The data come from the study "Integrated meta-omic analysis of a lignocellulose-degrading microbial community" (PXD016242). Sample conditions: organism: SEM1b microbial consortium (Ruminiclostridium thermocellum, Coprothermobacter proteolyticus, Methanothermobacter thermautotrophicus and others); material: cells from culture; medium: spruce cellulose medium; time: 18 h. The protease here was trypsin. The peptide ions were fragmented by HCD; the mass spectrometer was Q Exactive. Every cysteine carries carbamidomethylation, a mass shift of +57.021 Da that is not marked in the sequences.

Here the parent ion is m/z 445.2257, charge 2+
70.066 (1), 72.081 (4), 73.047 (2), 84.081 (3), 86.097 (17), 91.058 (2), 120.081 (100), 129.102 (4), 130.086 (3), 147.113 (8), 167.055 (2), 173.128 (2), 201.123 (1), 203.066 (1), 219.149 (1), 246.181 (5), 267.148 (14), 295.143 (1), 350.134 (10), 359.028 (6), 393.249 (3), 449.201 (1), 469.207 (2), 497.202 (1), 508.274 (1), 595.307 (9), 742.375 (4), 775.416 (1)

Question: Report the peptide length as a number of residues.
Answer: 7 amino acid residues.

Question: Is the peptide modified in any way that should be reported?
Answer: None.

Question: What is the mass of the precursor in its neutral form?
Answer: 888.437 Da, found by subtracting 1.00728 from the m/z and multiplying the difference by 2.

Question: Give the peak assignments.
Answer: 147.113 is y1; 246.181 is y2; 393.249 is y3; 508.274 is y4; 595.307 is y5; 742.375 is y6; 295.143 is b2; 497.202 is b4; 129.102 is y1-H2O; 130.086 is y1-NH3; 267.148 is a2; 469.207 is a4; 203.066 is internal-SD; 350.134 is internal-FSD; 449.201 is internal-SDFV; 72.081 is V immonium; 84.081 is K-NH3 immonium; 120.081 is F immonium

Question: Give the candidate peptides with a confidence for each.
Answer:
1. FFSDFVK	99%

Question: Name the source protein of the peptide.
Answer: Beta sliding clamp (dnaN, B5Y6P1, Coprothermobacter proteolyticus), residues 73 to 79.

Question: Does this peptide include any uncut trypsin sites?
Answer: There are none.

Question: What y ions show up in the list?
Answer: y1, y2, y3, y4, y5 and y6.